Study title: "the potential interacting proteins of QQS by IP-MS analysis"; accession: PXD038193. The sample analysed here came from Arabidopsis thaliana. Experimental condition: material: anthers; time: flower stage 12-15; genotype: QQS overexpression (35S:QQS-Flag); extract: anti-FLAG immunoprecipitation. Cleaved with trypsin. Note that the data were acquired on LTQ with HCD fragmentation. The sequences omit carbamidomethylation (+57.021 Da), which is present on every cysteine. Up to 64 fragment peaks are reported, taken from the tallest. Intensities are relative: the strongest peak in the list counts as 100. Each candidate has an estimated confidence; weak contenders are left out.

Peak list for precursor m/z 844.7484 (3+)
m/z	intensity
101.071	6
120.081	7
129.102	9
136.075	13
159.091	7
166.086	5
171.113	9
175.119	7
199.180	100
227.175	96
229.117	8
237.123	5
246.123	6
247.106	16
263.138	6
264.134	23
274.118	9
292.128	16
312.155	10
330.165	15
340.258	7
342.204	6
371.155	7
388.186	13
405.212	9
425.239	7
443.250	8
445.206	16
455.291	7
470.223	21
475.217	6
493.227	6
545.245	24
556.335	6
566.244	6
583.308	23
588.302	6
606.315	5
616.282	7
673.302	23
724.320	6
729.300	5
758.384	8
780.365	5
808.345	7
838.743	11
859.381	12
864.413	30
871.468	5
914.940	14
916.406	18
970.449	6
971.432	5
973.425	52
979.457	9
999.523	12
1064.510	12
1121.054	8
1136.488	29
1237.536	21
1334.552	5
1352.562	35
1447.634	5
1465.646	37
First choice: QYLGLETPASDDDKGALSSVFYR
Chance of being right: 90%
Chemical formula: C112H170N28O39; Precursor error: +2.1 ppm; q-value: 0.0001; Observed mass: 2531.223 Da; Order taken from the database: Q1-Y2, G4-L5, P8-A9, S10-K14, G15-A16, S18-Y22
Assignments:
101.071	6	a1
120.081	7	immonium F
129.102	9	unknown
136.075	13	immonium Y
159.091	7	unknown
166.086	5	unknown
171.113	9	unknown
175.119	7	y1
199.180	100	unknown
227.175	96	unknown
229.117	8	unknown
237.123	5	unknown
246.123	6	unknown
247.106	16	unknown
263.138	6	unknown
264.134	23	a2
274.118	9	b2-H2O
292.128	16	b2
312.155	10	unknown
330.165	15	unknown
340.258	7	unknown
342.204	6	unknown
371.155	7	int PASD
388.186	13	b3-NH3
405.212	9	b3
425.239	7	unknown
443.250	8	unknown
445.206	16	b4-NH3
455.291	7	unknown
470.223	21	unknown
475.217	6	unknown
493.227	6	unknown
545.245	24	unknown
556.335	6	unknown
566.244	6	unknown
583.308	23	unknown
588.302	6	unknown
606.315	5	unknown
616.282	7	unknown
673.302	23	unknown
724.320	6	unknown
729.300	5	unknown
758.384	8	y6
780.365	5	y14++
808.345	7	unknown
838.743	11	precursor-H2O+++
859.381	12	unknown
864.413	30	y16++
871.468	5	y7
914.940	14	y17++
916.406	18	unknown
970.449	6	y18-H2O++
971.432	5	unknown
973.425	52	unknown
979.457	9	y18++
999.523	12	y9
1064.510	12	y20++
1121.054	8	y21++
1136.488	29	unknown
1237.536	21	unknown
1334.552	5	unknown
1352.562	35	unknown
1447.634	5	unknown
1465.646	37	unknown